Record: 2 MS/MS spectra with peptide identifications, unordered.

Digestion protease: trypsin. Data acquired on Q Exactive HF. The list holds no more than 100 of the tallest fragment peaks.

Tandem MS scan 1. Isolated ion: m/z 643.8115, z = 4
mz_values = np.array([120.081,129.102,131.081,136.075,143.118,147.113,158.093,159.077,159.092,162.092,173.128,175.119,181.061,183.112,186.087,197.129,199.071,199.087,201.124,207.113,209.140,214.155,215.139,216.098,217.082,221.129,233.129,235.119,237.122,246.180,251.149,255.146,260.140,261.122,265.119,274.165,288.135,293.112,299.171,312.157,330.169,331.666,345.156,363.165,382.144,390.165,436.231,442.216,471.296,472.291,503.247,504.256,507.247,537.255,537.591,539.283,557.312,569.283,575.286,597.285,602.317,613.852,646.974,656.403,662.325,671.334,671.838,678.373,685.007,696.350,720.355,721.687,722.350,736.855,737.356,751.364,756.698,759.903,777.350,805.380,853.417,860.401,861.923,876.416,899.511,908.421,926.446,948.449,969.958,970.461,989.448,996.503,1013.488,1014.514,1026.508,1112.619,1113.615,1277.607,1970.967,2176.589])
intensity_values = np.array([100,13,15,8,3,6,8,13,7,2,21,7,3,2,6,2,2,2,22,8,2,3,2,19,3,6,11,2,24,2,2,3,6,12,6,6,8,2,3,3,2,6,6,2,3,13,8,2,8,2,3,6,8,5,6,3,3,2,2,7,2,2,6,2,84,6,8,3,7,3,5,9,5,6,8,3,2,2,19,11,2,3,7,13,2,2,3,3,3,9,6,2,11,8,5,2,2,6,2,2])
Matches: {"GTFSQLSELHCDKLHVDPENFR": 0.99}
Modifications: none
Elemental formula: C112H170N32O36S
Bonds covered: 13 of 21
Peak labels: [(120.08, "Imm-F"), (131.08, "a2"), (158.09, "y1-NH3"), (159.08, "b2"), (173.13, "int. LS-CO"), (175.12, "y1"), (183.11, "int. LS-H2O"), (199.07, "int. SE-H2O"), (201.12, "int. LS"), (216.10, "int. SQ"), (217.08, "int. SE"), (251.15, "int. LH"), (288.14, "b3-H2O"), (312.16, "int. VDP"), (330.17, "int. LSE"), (331.67, "y5^2"), (345.16, "int. FSQ-H2O"), (363.17, "int. FSQ"), (436.23, "y3"), (507.25, "y8^2"), (537.26, "y13^3"), (537.59, "y13^3 isotope"), (646.97, "y16^3"), (662.33, "y5"), (736.86, "y12^2"), (737.36, "y12^2 isotope"), (777.35, "y6"), (805.38, "y13^2"), (853.42, "y14-NH3^2"), (861.92, "y14^2"), (876.42, "y7"), (926.45, "y15^2"), (969.96, "y16^2"), (1013.49, "y8"), (1026.51, "y17^2")]

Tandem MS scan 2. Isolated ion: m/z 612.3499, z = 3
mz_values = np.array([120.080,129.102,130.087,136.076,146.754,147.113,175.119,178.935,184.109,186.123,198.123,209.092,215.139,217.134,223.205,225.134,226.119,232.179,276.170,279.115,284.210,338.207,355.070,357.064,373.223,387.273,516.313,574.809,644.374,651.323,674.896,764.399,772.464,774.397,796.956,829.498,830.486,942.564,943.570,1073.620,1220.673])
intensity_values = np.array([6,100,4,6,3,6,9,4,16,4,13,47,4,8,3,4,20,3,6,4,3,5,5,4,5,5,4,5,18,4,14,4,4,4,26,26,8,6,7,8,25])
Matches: {"NKPFKFMLGKQEVIR": 0.98}
Modifications: none
Elemental formula: C85H139N23O20S
Bonds covered: 11 of 14
Peak labels: [(120.08, "Imm-F"), (175.12, "y1"), (225.13, "b2-H2O"), (226.12, "b2-NH3"), (373.22, "int. KPF"), (387.27, "y3"), (516.31, "y4"), (644.37, "y5"), (674.90, "y11^2"), (772.46, "y6"), (796.96, "y13^2"), (829.50, "y7"), (942.56, "y8"), (943.57, "y8 isotope"), (1073.62, "y9"), (1220.67, "y10")]